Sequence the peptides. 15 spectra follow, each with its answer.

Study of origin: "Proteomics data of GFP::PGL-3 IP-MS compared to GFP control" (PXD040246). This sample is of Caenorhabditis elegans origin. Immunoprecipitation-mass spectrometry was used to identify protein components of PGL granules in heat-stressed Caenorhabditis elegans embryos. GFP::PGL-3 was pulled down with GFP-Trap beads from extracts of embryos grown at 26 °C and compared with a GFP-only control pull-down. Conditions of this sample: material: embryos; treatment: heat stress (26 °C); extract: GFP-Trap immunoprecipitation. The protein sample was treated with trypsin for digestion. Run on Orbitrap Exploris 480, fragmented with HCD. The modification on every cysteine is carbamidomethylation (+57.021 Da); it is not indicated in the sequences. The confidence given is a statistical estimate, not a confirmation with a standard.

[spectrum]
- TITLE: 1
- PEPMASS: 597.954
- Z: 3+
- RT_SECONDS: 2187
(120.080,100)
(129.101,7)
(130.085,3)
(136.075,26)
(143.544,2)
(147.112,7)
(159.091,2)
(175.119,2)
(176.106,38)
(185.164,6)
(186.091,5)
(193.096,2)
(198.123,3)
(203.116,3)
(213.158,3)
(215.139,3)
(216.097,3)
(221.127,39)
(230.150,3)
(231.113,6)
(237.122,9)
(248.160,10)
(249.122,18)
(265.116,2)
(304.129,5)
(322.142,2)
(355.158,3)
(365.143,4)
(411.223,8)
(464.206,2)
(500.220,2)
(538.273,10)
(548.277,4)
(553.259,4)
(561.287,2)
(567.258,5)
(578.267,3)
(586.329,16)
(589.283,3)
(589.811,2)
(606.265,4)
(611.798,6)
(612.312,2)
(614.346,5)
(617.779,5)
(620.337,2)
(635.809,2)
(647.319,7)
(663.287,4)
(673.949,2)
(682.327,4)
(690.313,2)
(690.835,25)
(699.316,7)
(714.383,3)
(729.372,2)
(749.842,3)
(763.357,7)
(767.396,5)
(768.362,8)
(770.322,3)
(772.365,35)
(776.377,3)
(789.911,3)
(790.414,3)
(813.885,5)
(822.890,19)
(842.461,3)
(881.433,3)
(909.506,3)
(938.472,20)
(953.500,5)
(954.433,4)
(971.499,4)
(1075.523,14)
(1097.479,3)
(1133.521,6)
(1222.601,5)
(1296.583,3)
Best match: FTYSAFHGIGYHYTK (almost certain, 99%)
Calculated mass: 1790.8417 Da
Measured neutral mass: 1790.840 Da
Annotation: 120.080 F immonium | 129.101 y1-H2O | 130.085 y1-NH3 | 136.075 Y immonium | 147.112 y1 | 221.127 a2 | 230.150 y2-H2O | 231.113 b2-H2O | 237.122 internal TY-CO | 248.160 y2 | 249.122 b2 | 265.116 internal TY | 411.223 y3 | 538.273 y9++ | 548.277 y4 | 611.798 y10++ | 647.319 y11++ | 690.835 y12++ | 699.316 b6-H2O | 763.357 y13-H2O++ | 768.362 y6 | 772.365 y13++ | 813.885 y14-H2O++ | 822.890 y14++ | 938.472 y8 | 1075.523 y9 | 1222.601 y10

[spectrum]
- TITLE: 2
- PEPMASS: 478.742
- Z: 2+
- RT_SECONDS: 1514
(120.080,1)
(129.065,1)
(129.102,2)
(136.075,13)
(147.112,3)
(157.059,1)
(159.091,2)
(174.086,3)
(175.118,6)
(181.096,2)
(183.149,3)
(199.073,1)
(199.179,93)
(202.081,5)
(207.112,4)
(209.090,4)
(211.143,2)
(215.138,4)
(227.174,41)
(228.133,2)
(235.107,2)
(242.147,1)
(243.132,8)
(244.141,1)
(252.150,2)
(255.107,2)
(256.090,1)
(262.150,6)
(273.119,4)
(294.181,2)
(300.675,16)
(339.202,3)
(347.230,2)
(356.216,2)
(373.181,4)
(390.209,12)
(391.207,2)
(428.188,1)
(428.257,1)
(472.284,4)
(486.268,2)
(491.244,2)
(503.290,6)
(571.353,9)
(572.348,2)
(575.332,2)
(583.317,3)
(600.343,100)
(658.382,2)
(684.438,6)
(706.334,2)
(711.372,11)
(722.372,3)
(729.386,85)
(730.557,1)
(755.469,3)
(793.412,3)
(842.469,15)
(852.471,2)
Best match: YAM[+15.9949]DISIK (highly likely, 90%)
Calculated mass: 955.4685 Da
Measured neutral mass: 955.469 Da
Annotation: 129.102 y1-H2O | 136.075 Y immonium | 147.112 y1 | 207.112 a2 | 235.107 b2 | 347.230 y3 | 575.332 y5 | 722.372 y6 | 793.412 y7

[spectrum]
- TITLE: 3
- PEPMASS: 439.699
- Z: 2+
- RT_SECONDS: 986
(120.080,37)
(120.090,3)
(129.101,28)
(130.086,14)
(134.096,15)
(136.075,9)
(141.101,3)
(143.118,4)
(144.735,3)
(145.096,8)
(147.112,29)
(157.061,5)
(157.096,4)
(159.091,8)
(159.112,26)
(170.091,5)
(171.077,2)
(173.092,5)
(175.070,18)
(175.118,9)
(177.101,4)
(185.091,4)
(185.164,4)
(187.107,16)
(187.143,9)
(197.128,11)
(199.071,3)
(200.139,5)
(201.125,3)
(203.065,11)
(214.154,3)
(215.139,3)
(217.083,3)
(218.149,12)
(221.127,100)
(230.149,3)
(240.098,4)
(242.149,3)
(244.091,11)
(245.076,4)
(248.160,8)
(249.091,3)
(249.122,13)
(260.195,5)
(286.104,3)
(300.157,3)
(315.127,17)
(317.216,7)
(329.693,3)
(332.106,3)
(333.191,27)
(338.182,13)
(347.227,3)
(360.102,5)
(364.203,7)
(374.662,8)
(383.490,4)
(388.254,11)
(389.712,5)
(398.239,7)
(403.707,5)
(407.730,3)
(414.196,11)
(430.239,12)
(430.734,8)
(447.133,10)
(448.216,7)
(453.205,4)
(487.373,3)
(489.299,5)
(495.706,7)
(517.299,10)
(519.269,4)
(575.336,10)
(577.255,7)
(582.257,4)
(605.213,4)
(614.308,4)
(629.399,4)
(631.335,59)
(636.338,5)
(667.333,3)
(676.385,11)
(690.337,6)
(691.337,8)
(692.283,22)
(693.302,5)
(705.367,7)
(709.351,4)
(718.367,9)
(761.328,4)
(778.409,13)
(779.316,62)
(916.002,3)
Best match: VSDEDWK (almost certain, 99%)
Calculated mass: 877.3818 Da
Measured neutral mass: 877.383 Da
Annotation: 129.101 y1-H2O | 130.086 y1-NH3 | 147.112 y1 | 159.091 W immonium | 159.112 a2 | 187.107 b2 | 332.106 internal SDE | 333.191 y2 | 360.102 internal DED | 447.133 internal SDED | 448.216 y3 | 577.255 y4 | 692.283 y5 | 779.316 y6

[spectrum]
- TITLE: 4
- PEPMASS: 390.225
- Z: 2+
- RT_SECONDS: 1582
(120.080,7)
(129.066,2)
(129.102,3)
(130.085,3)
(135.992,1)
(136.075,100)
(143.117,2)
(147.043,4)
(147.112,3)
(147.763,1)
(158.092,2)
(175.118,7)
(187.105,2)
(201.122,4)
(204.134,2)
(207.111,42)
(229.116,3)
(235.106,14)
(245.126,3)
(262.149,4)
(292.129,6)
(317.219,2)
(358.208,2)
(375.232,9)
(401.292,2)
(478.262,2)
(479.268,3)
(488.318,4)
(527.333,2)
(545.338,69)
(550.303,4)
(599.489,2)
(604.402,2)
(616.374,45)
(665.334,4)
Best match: YAGLLSR (almost certain, 99%)
Calculated mass: 778.4337 Da
Measured neutral mass: 778.435 Da
Annotation: 129.066 internal AG | 136.075 Y immonium | 158.092 y1-NH3 | 175.118 y1 | 201.122 internal LS | 207.111 a2 | 235.106 b2 | 245.126 y2-NH3 | 262.149 y2 | 292.129 b3 | 358.208 y3-NH3 | 375.232 y3 | 488.318 y4 | 545.338 y5 | 616.374 y6

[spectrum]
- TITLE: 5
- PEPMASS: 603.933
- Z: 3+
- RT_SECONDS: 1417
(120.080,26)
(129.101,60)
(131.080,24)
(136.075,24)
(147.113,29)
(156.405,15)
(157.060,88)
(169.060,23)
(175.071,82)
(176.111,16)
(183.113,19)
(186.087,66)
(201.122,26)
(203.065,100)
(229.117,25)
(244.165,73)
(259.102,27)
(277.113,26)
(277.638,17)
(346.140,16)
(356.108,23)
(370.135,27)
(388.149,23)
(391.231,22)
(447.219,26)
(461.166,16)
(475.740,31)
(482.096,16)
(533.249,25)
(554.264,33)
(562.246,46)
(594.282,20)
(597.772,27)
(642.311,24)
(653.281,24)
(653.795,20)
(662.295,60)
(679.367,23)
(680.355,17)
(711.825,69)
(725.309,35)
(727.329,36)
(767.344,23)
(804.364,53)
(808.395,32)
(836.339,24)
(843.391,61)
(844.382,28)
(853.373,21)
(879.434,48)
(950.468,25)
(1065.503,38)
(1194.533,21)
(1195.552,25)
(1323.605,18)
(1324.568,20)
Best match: SDGQVEEDAAECKFPK (highly likely, 90%)
Calculated mass: 1808.7887 Da
Measured neutral mass: 1808.777 Da
Annotation: 120.080 F immonium | 129.101 y1-H2O | 147.113 y1 | 175.071 a2 | 186.087 internal GQ | 201.122 internal VE-CO | 203.065 b2 | 229.117 internal VE | 244.165 y2 | 370.135 b4-H2O | 388.149 b4 | 391.231 y3 | 475.740 y8++ | 533.249 y9++ | 597.772 y10++ | 653.281 y11-H2O++ | 662.295 y11++ | 679.367 y5 | 711.825 y12++ | 767.344 y13-NH3++ | 804.364 y14++ | 808.395 y6 | 853.373 y15-NH3++ | 879.434 y7 | 950.468 y8 | 1065.503 y9 | 1194.533 y10 | 1323.605 y11

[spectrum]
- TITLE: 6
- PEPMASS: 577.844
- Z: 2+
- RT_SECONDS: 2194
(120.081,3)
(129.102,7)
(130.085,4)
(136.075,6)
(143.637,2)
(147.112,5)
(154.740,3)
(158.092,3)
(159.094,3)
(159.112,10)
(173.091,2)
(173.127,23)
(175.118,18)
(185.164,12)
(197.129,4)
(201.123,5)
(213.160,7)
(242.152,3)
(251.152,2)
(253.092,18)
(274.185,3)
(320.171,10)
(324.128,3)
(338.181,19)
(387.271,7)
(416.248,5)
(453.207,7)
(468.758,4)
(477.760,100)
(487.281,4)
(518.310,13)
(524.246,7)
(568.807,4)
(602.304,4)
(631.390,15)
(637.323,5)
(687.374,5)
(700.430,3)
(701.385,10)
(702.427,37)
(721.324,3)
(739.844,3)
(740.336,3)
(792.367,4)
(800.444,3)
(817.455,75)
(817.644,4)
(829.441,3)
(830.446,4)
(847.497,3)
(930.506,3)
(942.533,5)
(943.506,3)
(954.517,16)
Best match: LVLQVDAPTAK (highly likely, 90%)
Calculated mass: 1153.6707 Da
Measured neutral mass: 1153.673 Da
Annotation: 129.102 y1-H2O | 130.085 y1-NH3 | 147.112 y1 | 185.164 a2 | 201.123 y2-NH3 | 213.160 b2 | 416.248 y4 | 487.281 y5 | 602.304 y6 | 701.385 y7 | 829.441 y8 | 942.533 y9

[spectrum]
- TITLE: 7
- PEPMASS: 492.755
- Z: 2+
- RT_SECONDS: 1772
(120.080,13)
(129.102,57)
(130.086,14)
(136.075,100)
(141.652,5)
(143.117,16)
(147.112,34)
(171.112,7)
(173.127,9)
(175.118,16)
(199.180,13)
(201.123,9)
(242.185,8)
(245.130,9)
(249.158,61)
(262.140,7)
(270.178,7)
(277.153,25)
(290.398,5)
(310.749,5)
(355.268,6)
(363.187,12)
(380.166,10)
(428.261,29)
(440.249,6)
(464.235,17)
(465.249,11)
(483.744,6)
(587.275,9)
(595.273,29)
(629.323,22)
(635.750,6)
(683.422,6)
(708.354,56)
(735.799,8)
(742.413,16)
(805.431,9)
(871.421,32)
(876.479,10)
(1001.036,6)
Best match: IYIMTTDK (highly likely, 90%)
Calculated mass: 983.4998 Da
Measured neutral mass: 983.495 Da
Annotation: 129.102 y1-H2O | 130.086 y1-NH3 | 136.075 Y immonium | 147.112 y1 | 245.130 internal IM | 249.158 a2 | 262.140 y2 | 277.153 b2 | 363.187 y3 | 464.235 y4 | 483.744 parent-H2O++ | 595.273 y5 | 708.354 y6 | 871.421 y7

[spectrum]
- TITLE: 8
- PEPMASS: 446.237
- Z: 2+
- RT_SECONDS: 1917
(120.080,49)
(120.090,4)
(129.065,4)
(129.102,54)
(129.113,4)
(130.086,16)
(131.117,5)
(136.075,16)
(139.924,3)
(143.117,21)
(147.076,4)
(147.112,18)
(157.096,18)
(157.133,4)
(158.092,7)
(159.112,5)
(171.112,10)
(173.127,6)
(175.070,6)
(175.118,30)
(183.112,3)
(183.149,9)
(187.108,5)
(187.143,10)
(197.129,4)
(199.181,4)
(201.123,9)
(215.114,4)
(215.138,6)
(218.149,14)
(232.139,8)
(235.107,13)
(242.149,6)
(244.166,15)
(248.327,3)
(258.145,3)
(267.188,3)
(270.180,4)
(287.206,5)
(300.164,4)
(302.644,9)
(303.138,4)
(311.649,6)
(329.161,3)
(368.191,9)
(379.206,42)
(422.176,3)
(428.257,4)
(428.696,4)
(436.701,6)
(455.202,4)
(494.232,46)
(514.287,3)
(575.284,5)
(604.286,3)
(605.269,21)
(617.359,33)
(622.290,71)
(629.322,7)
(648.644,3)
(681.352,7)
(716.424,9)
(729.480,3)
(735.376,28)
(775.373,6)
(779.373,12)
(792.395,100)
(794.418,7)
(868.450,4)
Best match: VGLQDFGR (almost certain, 99%)
Calculated mass: 890.4610 Da
Measured neutral mass: 890.459 Da
Annotation: 120.080 F immonium | 129.102 a2 | 129.113 R immonium | 143.117 internal GL-CO | 157.096 b2 | 158.092 y1-NH3 | 171.112 internal GL | 175.118 y1 | 215.114 y2-NH3 | 232.139 y2 | 242.149 internal LQ | 270.180 b3 | 302.644 y5-H2O++ | 303.138 y5-NH3++ | 311.649 y5++ | 368.191 y6++ | 379.206 y3 | 494.232 y4 | 604.286 y5-H2O | 605.269 y5-NH3 | 622.290 y5 | 735.376 y6 | 775.373 y7-NH3 | 792.395 y7

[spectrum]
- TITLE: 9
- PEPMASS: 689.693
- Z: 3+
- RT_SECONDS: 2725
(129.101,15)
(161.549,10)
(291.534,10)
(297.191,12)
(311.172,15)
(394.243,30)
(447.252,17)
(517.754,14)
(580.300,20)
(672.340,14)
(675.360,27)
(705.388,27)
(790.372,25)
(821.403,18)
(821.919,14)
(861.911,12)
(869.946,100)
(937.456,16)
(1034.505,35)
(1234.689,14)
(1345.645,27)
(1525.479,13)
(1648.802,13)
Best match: ISQPPAKPVDPFDVQWSR (highly likely, 90%)
Calculated mass: 2066.0585 Da
Measured neutral mass: 2066.057 Da
Annotation: 297.191 internal PAK | 311.172 b3-H2O | 394.243 internal PPAK | 517.754 y8++ | 580.300 y15+++ | 675.360 y5 | 705.388 b7-NH3 | 790.372 y6 | 869.946 y15++ | 937.456 y7 | 1034.505 y8 | 1345.645 y11

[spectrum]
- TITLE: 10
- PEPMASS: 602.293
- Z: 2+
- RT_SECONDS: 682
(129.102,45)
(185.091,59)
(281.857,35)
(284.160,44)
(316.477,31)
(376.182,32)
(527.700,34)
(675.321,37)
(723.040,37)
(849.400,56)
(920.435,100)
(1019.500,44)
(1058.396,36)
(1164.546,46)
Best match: SPVASSSADASPK (highly likely, 90%)
Calculated mass: 1202.5779 Da
Measured neutral mass: 1202.571 Da
Annotation: 129.102 y1-H2O | 185.091 b2 | 284.160 b3 | 675.321 y7 | 849.400 y9 | 920.435 y10 | 1019.500 y11

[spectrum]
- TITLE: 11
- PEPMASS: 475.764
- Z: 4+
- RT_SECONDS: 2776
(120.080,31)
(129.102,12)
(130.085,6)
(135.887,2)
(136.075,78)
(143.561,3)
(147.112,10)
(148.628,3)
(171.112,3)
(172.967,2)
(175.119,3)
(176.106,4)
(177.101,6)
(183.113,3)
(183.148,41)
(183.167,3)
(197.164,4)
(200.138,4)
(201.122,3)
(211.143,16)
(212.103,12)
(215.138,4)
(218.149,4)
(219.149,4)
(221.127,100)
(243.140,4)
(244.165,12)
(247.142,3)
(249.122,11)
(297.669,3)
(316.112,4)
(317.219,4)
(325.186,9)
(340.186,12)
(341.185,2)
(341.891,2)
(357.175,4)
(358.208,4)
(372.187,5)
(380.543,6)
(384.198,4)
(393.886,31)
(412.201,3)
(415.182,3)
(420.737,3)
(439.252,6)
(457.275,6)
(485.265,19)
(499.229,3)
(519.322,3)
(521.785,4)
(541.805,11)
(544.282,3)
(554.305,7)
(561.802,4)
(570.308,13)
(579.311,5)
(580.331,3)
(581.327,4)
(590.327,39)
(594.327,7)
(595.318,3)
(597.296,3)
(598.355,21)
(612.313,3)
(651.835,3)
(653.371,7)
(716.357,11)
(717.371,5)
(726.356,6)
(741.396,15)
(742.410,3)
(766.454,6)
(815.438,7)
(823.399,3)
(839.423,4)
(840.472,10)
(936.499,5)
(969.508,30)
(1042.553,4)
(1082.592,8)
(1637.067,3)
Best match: KNELLYPNLVHFDVAK (almost certain, 99%)
Calculated mass: 1899.0254 Da
Measured neutral mass: 1899.027 Da
Annotation: 120.080 F immonium | 129.102 y1-H2O | 130.085 y1-NH3 | 136.075 Y immonium | 147.112 y1 | 200.138 y2-H2O | 201.122 y2-NH3 | 218.149 y2 | 243.140 b4++ | 317.219 y3 | 325.186 internal PNL | 357.175 internal NEL | 372.187 b3 | 380.543 y10+++ | 384.198 internal VHF | 420.737 b7-H2O++ | 457.275 a4 | 485.265 b4 | 499.229 internal VHFD | 521.785 y9++ | 561.802 y10-NH3++ | 570.308 y10++ | 579.311 y5 | 581.327 b5-NH3 | 598.355 b5 | 651.835 y11++ | 815.438 y7 | 840.472 b7-H2O | 1042.553 y9

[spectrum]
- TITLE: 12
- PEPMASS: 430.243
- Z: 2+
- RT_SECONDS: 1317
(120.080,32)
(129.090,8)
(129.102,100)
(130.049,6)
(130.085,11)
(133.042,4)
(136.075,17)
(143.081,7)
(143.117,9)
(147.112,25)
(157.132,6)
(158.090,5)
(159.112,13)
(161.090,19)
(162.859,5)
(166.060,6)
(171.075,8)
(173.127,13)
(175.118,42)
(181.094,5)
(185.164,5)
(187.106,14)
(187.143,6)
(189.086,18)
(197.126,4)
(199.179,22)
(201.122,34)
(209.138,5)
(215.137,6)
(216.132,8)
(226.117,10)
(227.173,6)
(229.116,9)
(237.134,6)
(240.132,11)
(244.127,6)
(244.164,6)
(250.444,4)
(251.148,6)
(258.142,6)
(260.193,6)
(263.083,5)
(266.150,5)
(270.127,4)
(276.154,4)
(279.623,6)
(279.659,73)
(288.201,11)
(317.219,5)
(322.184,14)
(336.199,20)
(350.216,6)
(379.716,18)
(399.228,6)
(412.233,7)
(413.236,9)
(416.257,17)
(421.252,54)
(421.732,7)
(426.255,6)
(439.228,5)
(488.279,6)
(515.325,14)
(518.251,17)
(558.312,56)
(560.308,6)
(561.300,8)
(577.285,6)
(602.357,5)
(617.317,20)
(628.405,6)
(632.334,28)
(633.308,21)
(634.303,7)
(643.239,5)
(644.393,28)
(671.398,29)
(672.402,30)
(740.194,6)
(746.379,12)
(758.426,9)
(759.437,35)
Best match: TSLHVFR (almost certain, 99%)
Calculated mass: 858.4712 Da
Measured neutral mass: 858.471 Da
Annotation: 120.080 F immonium | 158.090 y1-NH3 | 161.090 a2 | 171.075 b2-H2O | 175.118 y1 | 189.086 b2 | 279.659 y4++ | 322.184 y2 | 336.199 y5++ | 350.216 internal LHV | 379.716 y6++ | 421.252 y3 | 421.732 parent-NH3++ | 439.228 b4 | 558.312 y4 | 671.398 y5 | 758.426 y6

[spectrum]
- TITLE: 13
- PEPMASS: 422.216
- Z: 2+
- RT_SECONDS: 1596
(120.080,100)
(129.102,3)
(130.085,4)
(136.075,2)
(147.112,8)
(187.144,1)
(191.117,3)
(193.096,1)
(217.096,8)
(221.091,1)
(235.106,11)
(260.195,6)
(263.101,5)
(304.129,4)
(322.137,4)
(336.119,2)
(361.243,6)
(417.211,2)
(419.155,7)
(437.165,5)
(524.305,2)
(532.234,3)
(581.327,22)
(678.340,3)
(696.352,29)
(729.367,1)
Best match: FDGYTIK (almost certain, 99%)
Calculated mass: 842.4174 Da
Measured neutral mass: 842.417 Da
Annotation: 120.080 F immonium | 129.102 y1-H2O | 130.085 y1-NH3 | 136.075 Y immonium | 147.112 y1 | 193.096 internal GY-CO | 221.091 internal GY | 235.106 a2 | 260.195 y2 | 263.101 b2 | 304.129 internal GYT-H2O | 322.137 internal GYT | 336.119 internal DGY | 361.243 y3 | 437.165 internal DGYT | 524.305 y4 | 581.327 y5 | 678.340 y6-H2O | 696.352 y6

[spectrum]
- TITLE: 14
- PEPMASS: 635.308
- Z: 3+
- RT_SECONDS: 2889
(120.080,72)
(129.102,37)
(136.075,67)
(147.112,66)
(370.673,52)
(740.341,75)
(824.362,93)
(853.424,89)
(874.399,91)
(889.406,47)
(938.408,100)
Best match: VGHSPFDILNDCM[+15.9949]AALK (highly likely, 90%)
Calculated mass: 1902.8968 Da
Measured neutral mass: 1902.902 Da
Annotation: 120.080 F immonium | 129.102 a2 | 147.112 y1 | 370.673 b7++ | 740.341 b7 | 824.362 y7 | 853.424 b8 | 874.399 y15++ | 938.408 y8

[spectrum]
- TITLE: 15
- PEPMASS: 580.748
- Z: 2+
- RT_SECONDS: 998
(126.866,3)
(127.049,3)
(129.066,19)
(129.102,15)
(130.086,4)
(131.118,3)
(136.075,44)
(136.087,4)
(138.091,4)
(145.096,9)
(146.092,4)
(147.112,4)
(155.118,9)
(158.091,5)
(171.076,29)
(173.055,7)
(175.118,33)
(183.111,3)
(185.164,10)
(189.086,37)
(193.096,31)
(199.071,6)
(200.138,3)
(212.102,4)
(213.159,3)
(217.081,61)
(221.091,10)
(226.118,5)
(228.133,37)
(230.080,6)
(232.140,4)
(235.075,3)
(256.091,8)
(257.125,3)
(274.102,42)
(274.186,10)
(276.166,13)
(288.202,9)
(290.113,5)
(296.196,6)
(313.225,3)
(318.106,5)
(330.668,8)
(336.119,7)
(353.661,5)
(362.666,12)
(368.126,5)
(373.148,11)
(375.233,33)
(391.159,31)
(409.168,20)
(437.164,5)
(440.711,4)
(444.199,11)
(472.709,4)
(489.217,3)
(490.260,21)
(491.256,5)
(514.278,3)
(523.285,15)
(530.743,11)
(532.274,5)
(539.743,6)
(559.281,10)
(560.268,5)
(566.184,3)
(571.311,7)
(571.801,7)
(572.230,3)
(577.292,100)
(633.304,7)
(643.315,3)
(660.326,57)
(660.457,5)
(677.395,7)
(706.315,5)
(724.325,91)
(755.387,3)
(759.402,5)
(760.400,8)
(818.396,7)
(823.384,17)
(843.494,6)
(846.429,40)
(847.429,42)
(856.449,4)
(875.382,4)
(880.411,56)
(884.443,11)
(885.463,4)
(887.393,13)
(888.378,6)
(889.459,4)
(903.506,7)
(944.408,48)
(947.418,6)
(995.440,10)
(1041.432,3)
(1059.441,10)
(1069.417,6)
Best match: TDGYM[+15.9949]SDSLR (almost certain, 99%)
Calculated mass: 1159.4816 Da
Measured neutral mass: 1159.481 Da
Annotation: 136.075 Y immonium | 158.091 y1-NH3 | 173.055 internal DG | 175.118 y1 | 189.086 a2 | 193.096 internal GY-CO | 199.071 b2-H2O | 217.081 b2 | 221.091 internal GY | 235.075 internal M[+15.9949]S | 256.091 b3-H2O | 274.102 b3 | 288.202 y2 | 330.668 y6-CH4SO++ | 336.119 internal DGY | 353.661 y6-H2O++ | 362.666 y6++ | 368.126 internal GYM[+15.9949] | 375.233 y3 | 409.168 a4 | 437.164 b4 | 440.711 y8-CH4SO++ | 444.199 y7++ | 472.709 y8++ | 490.260 y4 | 559.281 y5-H2O | 560.268 y5-NH3 | 566.184 b5-H2O | 572.230 parent-NH3++ | 577.292 y5 | 660.326 y6-CH4SO | 706.315 y6-H2O | 724.325 y6 | 880.411 y8-CH4SO | 887.393 y7 | 944.408 y8 | 995.440 y9-CH4SO | 1041.432 y9-H2O | 1059.441 y9